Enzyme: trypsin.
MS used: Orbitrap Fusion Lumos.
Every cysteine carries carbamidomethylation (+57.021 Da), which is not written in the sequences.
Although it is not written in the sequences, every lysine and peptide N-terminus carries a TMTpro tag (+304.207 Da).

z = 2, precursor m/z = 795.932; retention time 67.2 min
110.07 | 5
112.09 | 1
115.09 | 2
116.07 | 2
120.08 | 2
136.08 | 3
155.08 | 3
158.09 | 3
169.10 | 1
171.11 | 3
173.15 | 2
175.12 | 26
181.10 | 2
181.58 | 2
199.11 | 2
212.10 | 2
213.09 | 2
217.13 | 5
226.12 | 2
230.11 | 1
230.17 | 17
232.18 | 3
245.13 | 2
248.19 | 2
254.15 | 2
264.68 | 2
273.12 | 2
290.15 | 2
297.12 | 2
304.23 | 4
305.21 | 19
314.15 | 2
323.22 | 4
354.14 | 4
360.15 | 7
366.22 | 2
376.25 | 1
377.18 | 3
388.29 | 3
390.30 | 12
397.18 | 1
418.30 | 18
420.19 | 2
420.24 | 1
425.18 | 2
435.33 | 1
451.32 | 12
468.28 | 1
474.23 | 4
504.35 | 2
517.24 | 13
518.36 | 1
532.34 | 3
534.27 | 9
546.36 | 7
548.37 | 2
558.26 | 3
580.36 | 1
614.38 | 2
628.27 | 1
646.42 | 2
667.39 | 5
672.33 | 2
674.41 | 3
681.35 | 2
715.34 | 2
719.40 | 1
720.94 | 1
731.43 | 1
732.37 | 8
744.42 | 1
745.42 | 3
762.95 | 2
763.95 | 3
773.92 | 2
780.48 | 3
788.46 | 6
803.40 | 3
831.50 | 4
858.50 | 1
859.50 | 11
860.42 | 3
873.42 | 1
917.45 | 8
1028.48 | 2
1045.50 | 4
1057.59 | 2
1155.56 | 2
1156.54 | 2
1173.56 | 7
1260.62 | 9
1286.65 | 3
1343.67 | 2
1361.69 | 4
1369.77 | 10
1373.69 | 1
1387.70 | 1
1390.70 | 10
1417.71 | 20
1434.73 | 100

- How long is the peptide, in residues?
  Residue count: 12.

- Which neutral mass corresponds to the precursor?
  1589.849 Da, calculated as (m/z − 1.00728) × 2.

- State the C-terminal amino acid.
  Arginine (R)

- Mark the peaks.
  175.12: y1 +R, 290.15: y2 +D, 534.27: y4 +PF, 732.37: y6 +PT, 803.40: y7 +A, 860.42: y8 +G, 917.45: y9 +G, 1045.50: y10 +Q, 1173.56: y11 +Q, 418.30: b1 +L, 546.36: b2 +Q, 674.41: b3 +Q, 731.43: b4 +G, 788.46: b5 +G, 859.50: b6 +A, 1057.59: b8 +PT, 158.09: y1-NH3, 273.12: y2-NH3, 420.19: y3-NH3, 517.24: y4-NH3, 715.34: y6-NH3, 1028.48: y10-NH3, 1155.56: y11-H2O, 1156.54: y11-NH3, 390.30: a1, 518.36: a2, 646.42: a3, 831.50: a6, 226.12: int GAP, 314.15: int QQG, 360.15: int PFD, 558.26: int PTPFD, 112.09: Imm-R-NH3, 120.08: Imm-F, 305.21: intact tag

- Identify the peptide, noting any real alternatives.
  LQQGGAPTPFDR
Conf.: 99%
Runners-up: none found

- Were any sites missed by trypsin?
  None present.